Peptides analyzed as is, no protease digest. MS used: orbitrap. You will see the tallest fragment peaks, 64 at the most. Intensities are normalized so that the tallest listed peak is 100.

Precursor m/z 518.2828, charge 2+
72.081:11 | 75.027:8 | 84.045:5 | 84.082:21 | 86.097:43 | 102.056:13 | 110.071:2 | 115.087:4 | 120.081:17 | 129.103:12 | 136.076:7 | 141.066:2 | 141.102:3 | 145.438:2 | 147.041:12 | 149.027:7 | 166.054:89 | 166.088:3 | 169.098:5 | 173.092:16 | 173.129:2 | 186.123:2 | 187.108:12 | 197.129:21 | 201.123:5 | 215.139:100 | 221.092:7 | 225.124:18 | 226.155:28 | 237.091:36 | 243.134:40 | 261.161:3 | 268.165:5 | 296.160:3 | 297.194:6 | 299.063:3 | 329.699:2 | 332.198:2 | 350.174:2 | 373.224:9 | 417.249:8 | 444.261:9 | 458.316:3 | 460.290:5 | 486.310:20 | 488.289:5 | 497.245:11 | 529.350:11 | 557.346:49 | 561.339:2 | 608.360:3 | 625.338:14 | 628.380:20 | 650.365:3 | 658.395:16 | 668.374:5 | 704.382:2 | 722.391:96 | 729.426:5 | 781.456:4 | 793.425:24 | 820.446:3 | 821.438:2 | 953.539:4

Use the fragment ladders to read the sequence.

Given a precursor m/z of 518.2828 and a charge of 2+, the neutral mass equals 1034.551 Da.

With water plus a proton (19.018) as the starting point, the y ladder from the C-terminus reads:
y1 166.054: +147.036 = M(+15.99)
y2 237.091: +71.037 = A
y3 350.174: +113.083 = L/I
y4 497.245: +147.071 = F
y5 625.338: +128.093 = K
y6 722.391: +97.053 = P
y7 793.425: +71.034 = A
Difference between MH+ and the last y ion: 242.13 = a gap (could be E + L/I, or K + N, in either order)

Together the steps give {242.13}APKFLAM(ox), with each open stretch written as its mass. Any L could be I.

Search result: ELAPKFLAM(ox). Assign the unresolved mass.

EL accounts for the 242.13 gap (calc. 242.127).
The peptide's calculated mass is 1034.547 Da.

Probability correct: 99%
Ion assignments: 84.045 [imm. E-H2O], 84.082 [imm. K-NH3], 86.097 [imm. L/I], 102.056 [a1+], 120.081 [imm. F], 141.102 [internal AP-CO], 166.054 [y1+], 169.098 [internal AP], 173.092 [y2-CH4SO+], 215.139 [a2+], 225.124 [b2-H2O+], 226.155 [internal PK], 237.091 [y2+], 243.134 [b2+], 261.161 [b5-H2O++], 296.160 [b3-H2O+], 297.194 [internal APK], 332.198 [internal FLA], 350.174 [y3+], 373.224 [internal PKF], 444.261 [internal APKF], 460.290 [internal KFLA], 486.310 [internal PKFL], 497.245 [y4+], 557.346 [internal PKFLA], 561.339 [y5-CH4SO+], 625.338 [y5+], 658.395 [y6-CH4SO+], 668.374 [b6-H2O+], 722.391 [y6+], 729.426 [y7-CH4SO+], 781.456 [b7-H2O+], 793.425 [y7+]